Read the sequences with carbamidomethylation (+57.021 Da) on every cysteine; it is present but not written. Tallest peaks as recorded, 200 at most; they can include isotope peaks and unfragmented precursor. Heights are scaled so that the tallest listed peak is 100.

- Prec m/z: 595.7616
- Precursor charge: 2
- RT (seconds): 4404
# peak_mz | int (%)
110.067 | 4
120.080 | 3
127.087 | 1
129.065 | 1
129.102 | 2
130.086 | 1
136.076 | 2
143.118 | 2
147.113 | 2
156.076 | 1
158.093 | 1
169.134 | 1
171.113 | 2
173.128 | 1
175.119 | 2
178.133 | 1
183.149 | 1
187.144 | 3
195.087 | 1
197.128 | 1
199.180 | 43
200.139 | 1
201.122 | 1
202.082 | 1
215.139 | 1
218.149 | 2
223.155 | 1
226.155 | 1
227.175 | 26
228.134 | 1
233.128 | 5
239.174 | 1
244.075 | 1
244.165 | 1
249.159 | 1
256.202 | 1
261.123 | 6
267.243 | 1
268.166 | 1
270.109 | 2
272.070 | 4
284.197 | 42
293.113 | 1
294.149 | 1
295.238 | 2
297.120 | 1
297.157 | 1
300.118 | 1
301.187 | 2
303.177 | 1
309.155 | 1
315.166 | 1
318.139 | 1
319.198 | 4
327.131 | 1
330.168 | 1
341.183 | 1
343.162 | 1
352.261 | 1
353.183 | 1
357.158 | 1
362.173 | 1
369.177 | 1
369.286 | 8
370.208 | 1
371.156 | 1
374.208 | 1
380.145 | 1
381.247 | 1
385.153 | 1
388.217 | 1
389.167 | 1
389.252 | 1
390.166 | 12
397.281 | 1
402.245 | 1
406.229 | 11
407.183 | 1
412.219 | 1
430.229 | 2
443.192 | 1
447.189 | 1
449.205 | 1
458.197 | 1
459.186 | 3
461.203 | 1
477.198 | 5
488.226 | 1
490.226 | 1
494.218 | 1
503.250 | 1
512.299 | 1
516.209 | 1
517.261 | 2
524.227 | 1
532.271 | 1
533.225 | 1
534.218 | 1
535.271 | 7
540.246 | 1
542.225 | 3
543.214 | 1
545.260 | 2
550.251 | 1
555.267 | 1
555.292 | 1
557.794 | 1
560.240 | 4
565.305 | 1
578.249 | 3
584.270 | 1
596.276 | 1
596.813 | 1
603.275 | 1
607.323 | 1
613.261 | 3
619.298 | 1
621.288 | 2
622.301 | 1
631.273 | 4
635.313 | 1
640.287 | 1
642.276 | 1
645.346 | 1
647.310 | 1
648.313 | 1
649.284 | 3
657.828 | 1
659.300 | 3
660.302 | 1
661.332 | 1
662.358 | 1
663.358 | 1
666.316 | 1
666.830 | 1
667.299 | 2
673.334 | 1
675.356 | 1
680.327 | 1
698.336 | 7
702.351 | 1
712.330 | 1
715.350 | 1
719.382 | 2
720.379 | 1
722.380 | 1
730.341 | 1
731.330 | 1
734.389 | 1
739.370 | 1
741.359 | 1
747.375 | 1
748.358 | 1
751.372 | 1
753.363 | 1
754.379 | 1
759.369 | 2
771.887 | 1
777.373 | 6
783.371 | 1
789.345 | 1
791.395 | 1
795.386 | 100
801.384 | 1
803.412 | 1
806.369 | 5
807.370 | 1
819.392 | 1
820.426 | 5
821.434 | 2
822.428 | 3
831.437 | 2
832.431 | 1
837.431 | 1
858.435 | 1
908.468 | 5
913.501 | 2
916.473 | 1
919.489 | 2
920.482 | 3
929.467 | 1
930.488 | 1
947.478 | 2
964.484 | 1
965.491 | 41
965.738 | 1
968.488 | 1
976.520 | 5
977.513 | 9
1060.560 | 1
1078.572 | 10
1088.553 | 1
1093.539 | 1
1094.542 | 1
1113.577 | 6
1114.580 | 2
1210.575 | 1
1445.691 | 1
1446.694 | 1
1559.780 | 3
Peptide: (-17.03)-QCIFNDEGPK (confidence 0.90)
Molecular formula: C51H75N13O18S
Theoretical neutral mass: 1189.5074 Da
Precursor error: +1.1 ppm
Intensity explained: 6%
Backbone bonds with an ion: 9 of 9
Residues whose order the peaks leave open: none
Annotation: 147.11 -> y1 | 244.17 -> y2 | 301.19 -> y3 | 430.23 -> y4 | 545.26 -> y5 | 659.30 -> y6 | 806.37 -> y7 | 540.25 -> y9^2 | 272.07 -> b2 | 385.15 -> b3 | 129.10 -> y1-18 | 130.09 -> y1-17 | 226.16 -> y2-18 | 412.22 -> y4-18 | 642.28 -> y6-17 | 789.35 -> y7-17 | 244.08 -> a2 | 357.16 -> a3 | 120.08 -> imm. F | 660.30 -> y6 isotope | 807.37 -> y7 isotope
Probably co-isolated: ILGLPYESTAK [z=2] - 218.15 -> y2 | 227.18 -> b2 | 284.20 -> b3 | 319.20 -> y3 | 397.28 -> b4 | 406.23 -> y4 | 535.27 -> y5 | 698.34 -> y6 | 795.39 -> y7 | 908.47 -> y8 | 965.49 -> y9 | 1078.57 -> y10

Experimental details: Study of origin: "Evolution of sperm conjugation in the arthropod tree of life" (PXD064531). Sample details: organism: Cuerna striata; material: spermatostyles (pooled from several males); extract: SDS-PAGE gel slice, in-gel tryptic digest; fraction: gel slice 2. Digestion was done with trypsin. The instrument used was Orbitrap Fusion Lumos.